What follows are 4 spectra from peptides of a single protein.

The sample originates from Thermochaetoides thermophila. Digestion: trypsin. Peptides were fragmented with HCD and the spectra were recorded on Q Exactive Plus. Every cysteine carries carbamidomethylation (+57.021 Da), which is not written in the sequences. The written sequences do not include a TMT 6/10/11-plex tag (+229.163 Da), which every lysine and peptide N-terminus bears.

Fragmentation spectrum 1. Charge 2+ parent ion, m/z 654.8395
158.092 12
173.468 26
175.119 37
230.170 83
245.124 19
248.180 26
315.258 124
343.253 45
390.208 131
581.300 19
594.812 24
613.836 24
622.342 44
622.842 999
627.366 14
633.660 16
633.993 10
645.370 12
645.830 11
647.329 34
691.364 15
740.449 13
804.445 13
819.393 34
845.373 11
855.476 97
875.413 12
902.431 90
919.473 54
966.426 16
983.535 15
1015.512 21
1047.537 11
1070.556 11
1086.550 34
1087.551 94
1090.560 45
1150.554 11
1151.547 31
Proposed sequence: IM[+15.9949]GGSLDQSR 0.99
Fragment ions:
mz,ion
622.842,parent-CH4SO++
390.208,y3
315.258,a1
855.476,b7-CH4SO
902.431,y9-CH4SO
230.170,intact tag
919.473,b7
343.253,b1
175.119,y1
819.393,y8
245.124,y2-NH3
966.426,y9
983.535,b8-CH4SO
691.364,b5
627.366,b5-CH4SO
804.445,b6
740.449,b6-CH4SO
158.092,y1-NH3
1047.537,b8
645.830,parent-H2O++

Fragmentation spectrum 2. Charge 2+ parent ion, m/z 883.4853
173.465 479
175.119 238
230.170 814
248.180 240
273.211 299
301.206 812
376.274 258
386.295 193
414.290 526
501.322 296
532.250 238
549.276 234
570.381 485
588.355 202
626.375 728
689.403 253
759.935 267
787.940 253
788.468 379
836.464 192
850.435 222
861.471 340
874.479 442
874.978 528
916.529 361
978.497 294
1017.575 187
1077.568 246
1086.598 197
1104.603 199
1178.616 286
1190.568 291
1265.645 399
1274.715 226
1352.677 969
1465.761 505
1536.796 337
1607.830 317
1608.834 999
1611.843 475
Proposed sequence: AISSTVQTSLGPYGR 0.99
Fragment ions:
mz,ion
1352.677,y13
230.170,intact tag
301.206,b1
874.978,parent-NH3++
414.290,b2
1465.761,y14
874.479,parent-H2O++
1265.645,y12
788.468,b6
916.529,b7
273.211,a1
501.322,b3
978.497,y9
1178.616,y11
689.403,b5
1077.568,y10
532.250,y5-NH3
175.119,y1
549.276,y5
1274.715,b11
850.435,y8
588.355,b4
1104.603,b9
1086.598,b9-H2O
386.295,a2
1017.575,b8

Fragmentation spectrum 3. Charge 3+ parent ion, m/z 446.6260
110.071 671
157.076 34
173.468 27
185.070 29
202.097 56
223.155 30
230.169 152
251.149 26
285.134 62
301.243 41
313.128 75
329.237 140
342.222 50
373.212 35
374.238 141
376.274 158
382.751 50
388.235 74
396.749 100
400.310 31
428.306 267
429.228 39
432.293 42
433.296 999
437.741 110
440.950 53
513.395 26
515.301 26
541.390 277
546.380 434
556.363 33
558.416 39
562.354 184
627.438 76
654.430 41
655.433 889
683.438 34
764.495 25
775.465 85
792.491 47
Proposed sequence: VVINHLGK 0.99
Fragment ions:
mz,ion
433.296,y2
655.433,b4
110.071,imm. H
546.380,y3
541.390,b3
428.306,b2
376.274,y1
230.169,intact tag
329.237,b1
396.749,b5++
775.465,b5-NH3
627.438,a4
388.235,b5-NH3++
440.950,parent-NH3+++
342.222,y4++
792.491,b5
301.243,a1
683.438,y4
400.310,a2
223.155,internal HL-CO
251.149,internal HL
513.395,a3
764.495,a5

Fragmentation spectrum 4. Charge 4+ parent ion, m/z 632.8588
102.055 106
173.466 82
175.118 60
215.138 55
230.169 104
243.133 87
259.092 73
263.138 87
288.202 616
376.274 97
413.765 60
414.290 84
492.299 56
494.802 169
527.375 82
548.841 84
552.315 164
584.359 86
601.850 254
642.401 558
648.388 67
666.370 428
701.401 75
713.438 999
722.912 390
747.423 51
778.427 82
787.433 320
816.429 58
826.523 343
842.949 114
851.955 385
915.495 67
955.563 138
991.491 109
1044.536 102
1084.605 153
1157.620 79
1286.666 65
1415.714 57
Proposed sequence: IALDALEELEVDKVEDLR 0.99
Fragment ions:
mz,ion
713.438,b5
288.202,y2
642.401,b4
666.370,y9++
722.912,y10++
851.955,y12++
826.523,b6
787.433,y11++
601.850,y8++
494.802,y6++
552.315,y7++
1084.605,b8
955.563,b7
842.949,y12-H2O++
102.055,imm. E
230.169,intact tag
243.133,internal LE
414.290,b2
778.427,y11-H2O++
527.375,b3
701.401,internal EVDK
259.092,internal EE
175.118,y1
215.138,internal LE-CO

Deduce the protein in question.
T-complex protein 1 subunit theta-like protein (CTHT_0026160, G0S6B5, Chaetomium thermophilum).

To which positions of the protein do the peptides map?
AISSTVQTSLGPYGR (37-51), VVINHLGK (54-61), IALDALEELEVDKVEDLR (137-154), IMGGSLDQSR (207-216).

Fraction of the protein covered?
The sequence coverage is 51 of 547 residues, equal to 9%.